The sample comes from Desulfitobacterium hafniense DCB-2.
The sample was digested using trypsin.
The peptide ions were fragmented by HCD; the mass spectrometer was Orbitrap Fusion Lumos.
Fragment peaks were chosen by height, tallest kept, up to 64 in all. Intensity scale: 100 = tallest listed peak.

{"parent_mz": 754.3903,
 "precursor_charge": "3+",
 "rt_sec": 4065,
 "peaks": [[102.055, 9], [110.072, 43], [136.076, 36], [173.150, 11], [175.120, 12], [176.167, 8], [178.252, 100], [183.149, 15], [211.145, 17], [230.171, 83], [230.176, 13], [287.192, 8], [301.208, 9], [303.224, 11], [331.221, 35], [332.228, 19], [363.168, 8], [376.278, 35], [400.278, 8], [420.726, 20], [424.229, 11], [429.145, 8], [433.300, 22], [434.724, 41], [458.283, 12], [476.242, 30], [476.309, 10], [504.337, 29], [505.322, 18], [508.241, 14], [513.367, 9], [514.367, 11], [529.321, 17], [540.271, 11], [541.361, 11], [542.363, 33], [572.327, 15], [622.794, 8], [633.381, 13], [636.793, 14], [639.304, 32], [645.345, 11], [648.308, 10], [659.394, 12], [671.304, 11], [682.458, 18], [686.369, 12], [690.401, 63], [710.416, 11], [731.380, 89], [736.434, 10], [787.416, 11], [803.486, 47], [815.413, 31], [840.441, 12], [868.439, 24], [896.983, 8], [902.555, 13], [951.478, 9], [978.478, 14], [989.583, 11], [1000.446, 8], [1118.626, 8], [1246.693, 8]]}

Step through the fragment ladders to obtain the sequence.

Precursor record: m/z 754.3903 | charge 3+ | neutral mass 2260.149 Da.

Starting from water plus a proton (19.018), the y series reads from the C-terminus:
y1 376.278: +357.260 = K(+229.16)
y2 433.300: +57.022 = G
y3 504.337: +71.037 = A
y4 633.381: +129.044 = E
y5 690.401: +57.020 = G
y6 803.486: +113.085 = L/I
y7 902.555: +99.069 = V
y8 989.583: +87.028 = S
y9 1118.626: +129.043 = E
y10 1246.693: +128.067 = Q
Remainder from the last y ion to MH+: 1014.46 = an unread stretch

Take a proton (1.007) as the start and read the b series from the N-terminus:
b1 301.208: +300.201 = A with the terminal +229.16
b2 400.278: +99.070 = V
b3 529.321: +129.043 = E
b5 731.380: +202.059 = a gap, perhaps A + M, or D + S
b6 868.439: +137.059 = H

b 868.439 plus y 1246.693 differs from the neutral mass plus two protons by 147.03 = M(+15.99)

Partial sequence: [TMT6plex]-AVE<gap 202.059>HM[Oxidation]QESVLGEAGK[TMT6plex]. Each L may be isoleucine.

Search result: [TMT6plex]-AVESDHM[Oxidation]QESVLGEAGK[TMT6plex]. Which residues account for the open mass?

SD weighs 202.059, for the gap of 202.059.
The whole peptide comes to 2260.141 Da, against 2260.149 measured.

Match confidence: secure, 99%
Fragment assignments:
E immonium: 102.055
H immonium: 110.072
whole tag: 230.171
b1: 301.208
y1: 376.278
b2: 400.278
y2: 433.300
b6^2: 434.724
y3: 504.337
b7^2: 508.241
b3: 529.321
y4: 633.381
b9^2: 636.793
b10-H2O^2: 671.304
y5: 690.401
b5: 731.380
y6: 803.486
a6: 840.441
b6: 868.439
y7: 902.555
b7-CH4SO: 951.478
y8: 989.583
y9: 1118.626
y10: 1246.693